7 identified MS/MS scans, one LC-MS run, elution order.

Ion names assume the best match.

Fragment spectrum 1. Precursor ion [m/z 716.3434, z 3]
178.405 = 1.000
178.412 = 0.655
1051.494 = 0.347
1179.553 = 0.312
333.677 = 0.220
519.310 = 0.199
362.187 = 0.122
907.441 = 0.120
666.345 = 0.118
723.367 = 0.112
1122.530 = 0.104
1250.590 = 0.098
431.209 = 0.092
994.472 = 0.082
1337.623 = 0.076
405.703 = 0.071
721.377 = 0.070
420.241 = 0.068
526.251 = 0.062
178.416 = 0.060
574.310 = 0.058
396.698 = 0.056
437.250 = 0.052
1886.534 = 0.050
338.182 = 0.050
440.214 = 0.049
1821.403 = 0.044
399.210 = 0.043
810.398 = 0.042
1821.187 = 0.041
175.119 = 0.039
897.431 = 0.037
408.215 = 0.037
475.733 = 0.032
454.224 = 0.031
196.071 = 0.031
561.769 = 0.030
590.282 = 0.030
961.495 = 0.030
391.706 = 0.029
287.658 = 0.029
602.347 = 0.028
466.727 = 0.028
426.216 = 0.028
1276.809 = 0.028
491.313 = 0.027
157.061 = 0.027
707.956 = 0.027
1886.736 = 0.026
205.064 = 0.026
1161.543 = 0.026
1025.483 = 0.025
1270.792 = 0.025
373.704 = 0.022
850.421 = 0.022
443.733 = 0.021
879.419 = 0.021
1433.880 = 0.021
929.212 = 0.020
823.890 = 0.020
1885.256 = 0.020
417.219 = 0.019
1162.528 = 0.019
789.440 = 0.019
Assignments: y1 175.12, int(M[Oxidation]G) 205.06, y4^2 287.66, y2 338.18, b1 420.24, y3 437.25, y7^2 454.22, a2 491.31, b2 519.31, y9^2 526.25, y10^2 561.77, y4 574.31, y11^2 590.28, b3-CH4SO 602.35, b3 666.35, y5 721.38, b4 723.37, b5 810.40, y6 850.42, b6-H2O 879.42, b6 897.43, y7 907.44, b8-CH4SO 961.50, y8 994.47, b8 1025.48, y9 1051.49, y10 1122.53, y11-H2O 1161.54, y11-NH3 1162.53, y11 1179.55, y12 1250.59, y13 1337.62
Rank 1: [TMTpro]-DVM[Oxidation]GSSAGAGSGEFHVYR (0.99)
Molecular formula: C85[13C]7H140N24[15N]2O31S
Calculated monoisotopic mass: 2146.0074 Da
Taxon: Homo sapiens
Order not shown by the fragments: none

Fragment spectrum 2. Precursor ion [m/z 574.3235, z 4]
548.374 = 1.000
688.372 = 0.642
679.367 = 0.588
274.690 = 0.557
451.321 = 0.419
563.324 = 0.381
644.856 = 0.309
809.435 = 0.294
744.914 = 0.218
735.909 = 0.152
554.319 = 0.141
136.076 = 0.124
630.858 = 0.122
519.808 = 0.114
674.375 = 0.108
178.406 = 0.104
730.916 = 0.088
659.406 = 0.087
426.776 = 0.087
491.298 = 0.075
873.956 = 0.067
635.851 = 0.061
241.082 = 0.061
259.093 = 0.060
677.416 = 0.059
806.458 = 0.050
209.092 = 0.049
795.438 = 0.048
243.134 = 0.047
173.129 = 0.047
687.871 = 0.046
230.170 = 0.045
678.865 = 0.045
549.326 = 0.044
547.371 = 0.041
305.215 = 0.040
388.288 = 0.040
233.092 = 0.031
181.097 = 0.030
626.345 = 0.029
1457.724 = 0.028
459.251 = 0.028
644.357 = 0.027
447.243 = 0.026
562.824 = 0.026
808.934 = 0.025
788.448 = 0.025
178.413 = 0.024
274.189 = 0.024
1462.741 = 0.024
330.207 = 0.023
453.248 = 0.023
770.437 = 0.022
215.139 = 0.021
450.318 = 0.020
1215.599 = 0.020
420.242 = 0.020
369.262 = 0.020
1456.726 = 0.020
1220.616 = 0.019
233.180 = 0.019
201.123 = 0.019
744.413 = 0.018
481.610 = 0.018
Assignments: Y immonium 136.08, int(SL-CO) 173.13, int(SL) 201.12, int(LE-CO) 215.14, int(EE-H2O) 241.08, int(LE) 243.13, int(EE) 259.09, y2^2 274.69, intact tag 305.22, y3-H2O^2 330.21, b1^2 369.26, b2^2 426.78, y1 451.32, b3^2 491.30, b4^2 519.81, y2 548.37, b5-H2O^2 554.32, b5^2 563.32, b6-H2O^2 635.85, b6^2 644.86, y3-H2O 659.41, y3 677.42, b7-H2O^2 679.37, b7^2 688.37, b8-H2O^2 735.91, b8^2 744.91, y4-H2O 788.45, y4 806.46, b9^2 809.44, b10^2 873.96
Rank 1: [TMTpro]-K[TMTpro]DEGSYSLEEPK[TMTpro] (0.99)
Molecular formula: C83[13C]21H167N17[15N]6O33
Calculated monoisotopic mass: 2293.2623 Da
Taxon: Homo sapiens
Order not shown by the fragments: none

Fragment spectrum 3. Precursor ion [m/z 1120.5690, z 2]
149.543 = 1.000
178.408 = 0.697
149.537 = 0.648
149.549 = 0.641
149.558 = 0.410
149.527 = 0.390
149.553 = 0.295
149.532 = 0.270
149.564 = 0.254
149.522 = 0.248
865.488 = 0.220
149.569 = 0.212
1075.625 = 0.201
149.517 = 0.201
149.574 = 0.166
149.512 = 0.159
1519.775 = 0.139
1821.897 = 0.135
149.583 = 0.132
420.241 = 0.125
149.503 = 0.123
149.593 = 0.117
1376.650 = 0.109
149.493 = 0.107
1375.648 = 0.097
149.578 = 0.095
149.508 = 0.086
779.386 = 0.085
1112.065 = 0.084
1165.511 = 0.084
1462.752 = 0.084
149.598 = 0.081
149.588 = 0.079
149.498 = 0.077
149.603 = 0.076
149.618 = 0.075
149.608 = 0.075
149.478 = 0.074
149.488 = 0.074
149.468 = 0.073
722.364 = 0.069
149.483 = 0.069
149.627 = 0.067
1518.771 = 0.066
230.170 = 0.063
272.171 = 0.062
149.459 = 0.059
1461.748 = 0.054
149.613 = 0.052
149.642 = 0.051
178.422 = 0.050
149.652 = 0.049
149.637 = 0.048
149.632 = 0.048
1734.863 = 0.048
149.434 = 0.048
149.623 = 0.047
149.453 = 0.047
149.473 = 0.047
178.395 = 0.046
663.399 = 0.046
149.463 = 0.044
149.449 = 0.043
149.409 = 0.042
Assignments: y2 272.17, b1 420.24, b4 722.36, b5 779.39, y8 865.49, y10 1075.63, b8 1165.51, b10 1375.65, b10 isotope 1376.65, y13 1461.75, y13 isotope 1462.75, y14 1518.77
Rank 1: [TMTpro]-DSSQGPC[Carbamidomethyl]EPLPGPLTQPR (0.90)
Molecular formula: C89[13C]7H155N25[15N]2O32S
Calculated monoisotopic mass: 2239.1228 Da
Taxon: Homo sapiens
Order not shown by the fragments: S2-Q4, P6-E8, P9-L10, P11-Q16, P17-R18

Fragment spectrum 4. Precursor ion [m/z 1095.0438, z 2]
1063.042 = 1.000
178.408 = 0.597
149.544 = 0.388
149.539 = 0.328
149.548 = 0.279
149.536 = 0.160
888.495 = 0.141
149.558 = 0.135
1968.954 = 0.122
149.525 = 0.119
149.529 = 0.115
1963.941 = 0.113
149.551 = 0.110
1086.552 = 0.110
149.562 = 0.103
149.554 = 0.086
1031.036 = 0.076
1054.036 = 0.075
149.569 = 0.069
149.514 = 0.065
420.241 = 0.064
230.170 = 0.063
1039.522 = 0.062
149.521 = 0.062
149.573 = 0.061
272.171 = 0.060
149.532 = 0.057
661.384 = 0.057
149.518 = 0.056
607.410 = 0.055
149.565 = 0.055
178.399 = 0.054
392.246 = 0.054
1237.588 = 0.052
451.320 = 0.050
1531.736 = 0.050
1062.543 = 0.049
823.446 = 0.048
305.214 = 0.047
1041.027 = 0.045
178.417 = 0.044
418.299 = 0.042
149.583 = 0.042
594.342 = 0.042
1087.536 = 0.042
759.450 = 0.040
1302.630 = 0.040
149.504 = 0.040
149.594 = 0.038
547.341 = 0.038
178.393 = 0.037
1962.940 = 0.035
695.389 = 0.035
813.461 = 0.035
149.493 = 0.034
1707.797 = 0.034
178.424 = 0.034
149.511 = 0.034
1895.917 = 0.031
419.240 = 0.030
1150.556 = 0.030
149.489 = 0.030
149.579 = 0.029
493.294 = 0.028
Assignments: y2 272.17, intact tag 305.21, b1 392.25, y3 419.24, b2 493.29, b3 594.34, b4 695.39, y6 759.45, b5 823.45, y7 888.50, b7 1039.52, prec-CH4SO^2 1063.04, y9-CH4SO 1086.55, y9 1150.56, b9-CH4SO 1237.59, y11-CH4SO 1302.63, y13-CH4SO 1531.74
Rank 1: [TMTpro]-STTTQTDM[Oxidation]DENILFPR (0.90)
Molecular formula: C86[13C]7H150N22[15N]2O34S
Calculated monoisotopic mass: 2188.0643 Da
Taxon: Homo sapiens
Order not shown by the fragments: T6-D7, M8-D9, N11-L13, P15-R16

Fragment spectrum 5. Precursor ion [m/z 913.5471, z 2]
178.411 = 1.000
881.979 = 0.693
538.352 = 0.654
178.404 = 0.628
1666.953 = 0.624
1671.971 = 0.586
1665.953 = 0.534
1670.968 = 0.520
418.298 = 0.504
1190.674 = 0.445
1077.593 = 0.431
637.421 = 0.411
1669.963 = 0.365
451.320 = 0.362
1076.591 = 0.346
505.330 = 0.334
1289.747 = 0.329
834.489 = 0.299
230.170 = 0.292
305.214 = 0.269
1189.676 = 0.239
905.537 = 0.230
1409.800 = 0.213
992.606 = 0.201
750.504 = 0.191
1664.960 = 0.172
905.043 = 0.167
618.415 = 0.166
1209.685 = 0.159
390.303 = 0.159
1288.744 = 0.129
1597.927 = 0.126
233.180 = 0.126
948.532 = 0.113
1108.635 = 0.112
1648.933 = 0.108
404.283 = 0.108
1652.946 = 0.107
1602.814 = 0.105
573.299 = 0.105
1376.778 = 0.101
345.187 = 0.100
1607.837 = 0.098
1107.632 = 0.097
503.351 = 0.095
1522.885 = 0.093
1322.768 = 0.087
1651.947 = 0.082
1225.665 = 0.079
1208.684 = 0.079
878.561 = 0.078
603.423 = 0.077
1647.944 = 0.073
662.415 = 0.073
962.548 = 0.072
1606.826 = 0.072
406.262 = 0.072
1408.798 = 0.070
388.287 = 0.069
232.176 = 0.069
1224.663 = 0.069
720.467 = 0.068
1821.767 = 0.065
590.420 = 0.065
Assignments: intact tag 305.21, a1 390.30, b1 418.30, y1 451.32, b2 505.33, y2 538.35, a3 590.42, b3 618.42, y3 637.42, y4 750.50, b5 834.49, y5 878.56, b6 948.53, y6 992.61, b7 1076.59, b7 isotope 1077.59, y7 1107.63, y7 isotope 1108.64, b8 1189.68, y8-H2O 1190.67, y8 1208.68, b9 1288.74, y10 1408.80
Rank 1: [TMTpro]-LSLTDNQIVSK[TMTpro] (0.99)
Molecular formula: C68[13C]14H142N16[15N]4O25
Calculated monoisotopic mass: 1825.0806 Da
Taxon: Homo sapiens
Order not shown by the fragments: none

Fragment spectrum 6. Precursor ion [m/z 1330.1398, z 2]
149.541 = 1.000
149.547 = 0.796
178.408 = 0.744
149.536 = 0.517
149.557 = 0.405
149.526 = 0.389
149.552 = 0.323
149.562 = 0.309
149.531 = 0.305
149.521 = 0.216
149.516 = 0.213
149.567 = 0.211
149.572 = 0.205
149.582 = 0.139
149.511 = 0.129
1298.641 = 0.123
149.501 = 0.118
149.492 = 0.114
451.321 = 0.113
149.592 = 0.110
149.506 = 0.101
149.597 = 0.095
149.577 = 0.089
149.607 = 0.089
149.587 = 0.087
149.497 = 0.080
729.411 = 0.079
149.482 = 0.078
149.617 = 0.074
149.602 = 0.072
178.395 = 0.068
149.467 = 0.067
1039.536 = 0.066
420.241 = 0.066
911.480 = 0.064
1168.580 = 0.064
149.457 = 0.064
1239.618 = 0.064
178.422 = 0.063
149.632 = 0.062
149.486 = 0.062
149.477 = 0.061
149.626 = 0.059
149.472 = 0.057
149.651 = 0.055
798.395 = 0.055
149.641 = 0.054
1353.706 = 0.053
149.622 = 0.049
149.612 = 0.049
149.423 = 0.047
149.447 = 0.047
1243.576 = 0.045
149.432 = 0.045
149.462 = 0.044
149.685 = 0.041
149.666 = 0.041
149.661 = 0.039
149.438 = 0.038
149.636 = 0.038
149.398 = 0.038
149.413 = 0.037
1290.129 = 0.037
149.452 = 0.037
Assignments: b1 420.24, y1 451.32, y3 729.41, b4 798.40, b5 911.48, b6 1039.54, b7 1168.58, b8 1239.62, y8-CH4SO 1243.58
Rank 1: [TMTpro]-DYNTLQEALSNM[Oxidation]DDYDK[TMTpro] (0.90)
Molecular formula: C101[13C]14H177N23[15N]4O42S
Calculated monoisotopic mass: 2658.2616 Da
Taxon: Homo sapiens
Order not shown by the fragments: Y2-T4, L9-D14, Y15-D16

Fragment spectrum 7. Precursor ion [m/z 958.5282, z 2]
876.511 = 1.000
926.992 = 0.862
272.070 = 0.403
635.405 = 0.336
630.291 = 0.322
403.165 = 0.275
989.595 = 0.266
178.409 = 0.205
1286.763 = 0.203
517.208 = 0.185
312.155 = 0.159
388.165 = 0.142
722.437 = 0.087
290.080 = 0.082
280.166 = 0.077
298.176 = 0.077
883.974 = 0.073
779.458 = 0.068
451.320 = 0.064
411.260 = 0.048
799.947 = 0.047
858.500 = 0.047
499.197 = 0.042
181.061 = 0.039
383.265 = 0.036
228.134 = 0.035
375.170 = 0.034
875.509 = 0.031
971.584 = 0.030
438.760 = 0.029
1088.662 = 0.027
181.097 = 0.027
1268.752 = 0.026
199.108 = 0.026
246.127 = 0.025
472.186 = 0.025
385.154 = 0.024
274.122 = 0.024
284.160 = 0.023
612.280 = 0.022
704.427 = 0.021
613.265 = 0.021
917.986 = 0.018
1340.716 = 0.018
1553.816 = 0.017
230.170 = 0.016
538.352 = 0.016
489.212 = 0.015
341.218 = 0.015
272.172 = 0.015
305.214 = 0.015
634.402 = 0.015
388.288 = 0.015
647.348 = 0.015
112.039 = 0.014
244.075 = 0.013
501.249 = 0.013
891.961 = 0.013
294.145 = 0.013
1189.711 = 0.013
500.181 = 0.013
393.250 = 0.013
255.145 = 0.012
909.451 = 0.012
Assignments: int(PT-H2O) 181.10, int(PT) 199.11, int(IN) 228.13, int(C[Carbamidomethyl]I-CO) 246.13, b2-H2O 272.07, int(C[Carbamidomethyl]I) 274.12, int(PTV-H2O) 280.17, b2 290.08, int(PTV) 298.18, intact tag 305.21, int(INL) 341.22, a3 375.17, b3-H2O 385.15, int(C[Carbamidomethyl]IN) 388.17, b3 403.17, int(LPTV) 411.26, y1 451.32, a4 489.21, b4-H2O 499.20, b4-NH3 500.18, int(C[Carbamidomethyl]INL) 501.25, b4 517.21, y2 538.35, b5-H2O 612.28, b5-NH3 613.27, b5 630.29, y3 635.41, y4-H2O 704.43, y4 722.44, y5 779.46, y6-H2O 858.50, y6 876.51, b8-H2O 909.45, y7-H2O 971.58, y7 989.60, y8 1088.66, y9 1189.71, y10-H2O 1268.75, y10 1286.76
Rank 1: [Acetyl]-SC[Carbamidomethyl]INLPTVLPGSPSK[TMTpro] (0.99)
Molecular formula: C78[13C]7H143N19[15N]2O26S
Calculated monoisotopic mass: 1915.0409 Da
Taxon: Homo sapiens
Order not shown by the fragments: S1-C2

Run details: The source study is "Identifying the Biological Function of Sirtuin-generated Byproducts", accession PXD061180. The sample was taken from Homo sapiens. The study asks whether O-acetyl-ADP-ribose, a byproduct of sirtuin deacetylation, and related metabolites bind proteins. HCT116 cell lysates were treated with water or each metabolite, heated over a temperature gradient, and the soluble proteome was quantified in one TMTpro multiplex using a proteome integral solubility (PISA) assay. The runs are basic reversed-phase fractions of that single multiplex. Digestion: trypsin. The instrument in this experiment was Orbitrap Fusion Lumos; ions were fragmented by HCD.